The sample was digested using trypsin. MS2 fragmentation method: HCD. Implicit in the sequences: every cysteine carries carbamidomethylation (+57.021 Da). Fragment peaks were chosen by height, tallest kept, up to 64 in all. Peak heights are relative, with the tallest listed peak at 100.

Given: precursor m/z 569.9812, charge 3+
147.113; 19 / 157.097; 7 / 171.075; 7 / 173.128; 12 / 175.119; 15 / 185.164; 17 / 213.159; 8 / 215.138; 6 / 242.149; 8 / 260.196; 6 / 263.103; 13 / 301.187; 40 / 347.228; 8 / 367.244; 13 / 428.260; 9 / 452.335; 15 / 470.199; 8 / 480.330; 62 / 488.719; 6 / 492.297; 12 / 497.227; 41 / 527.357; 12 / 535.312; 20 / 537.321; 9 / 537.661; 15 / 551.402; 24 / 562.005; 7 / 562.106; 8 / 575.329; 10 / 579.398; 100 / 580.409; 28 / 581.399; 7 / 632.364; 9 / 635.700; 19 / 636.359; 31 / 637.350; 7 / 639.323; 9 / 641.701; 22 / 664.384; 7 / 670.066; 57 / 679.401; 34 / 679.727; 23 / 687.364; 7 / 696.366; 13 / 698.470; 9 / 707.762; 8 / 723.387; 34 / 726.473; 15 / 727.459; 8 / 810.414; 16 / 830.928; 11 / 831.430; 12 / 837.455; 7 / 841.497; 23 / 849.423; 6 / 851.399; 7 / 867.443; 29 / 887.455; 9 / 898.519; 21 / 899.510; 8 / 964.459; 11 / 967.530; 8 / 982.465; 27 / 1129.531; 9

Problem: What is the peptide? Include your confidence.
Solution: RPLIVFDGSSTSTSIK
Estimated confidence: 99%

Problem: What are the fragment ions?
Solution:
147.113 y1
260.196 y2
347.228 y3
535.312 y5
636.359 y6
723.387 y7
810.414 y8
867.443 y9
982.465 y10
1129.531 y11
367.244 b3
480.330 b4
579.398 b5
726.473 b6
841.497 b7
898.519 b8
849.423 y9-H2O
964.459 y10-H2O
175.119 b3-H2O 2+
967.530 b9-H2O
452.335 a4
551.402 a5
698.470 a6
185.164 int(IV-CO)
213.159 int(IV)
263.103 int(FD)

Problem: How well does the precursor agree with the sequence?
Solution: +0.9 ppm, based on a calculated m/z of 569.9807.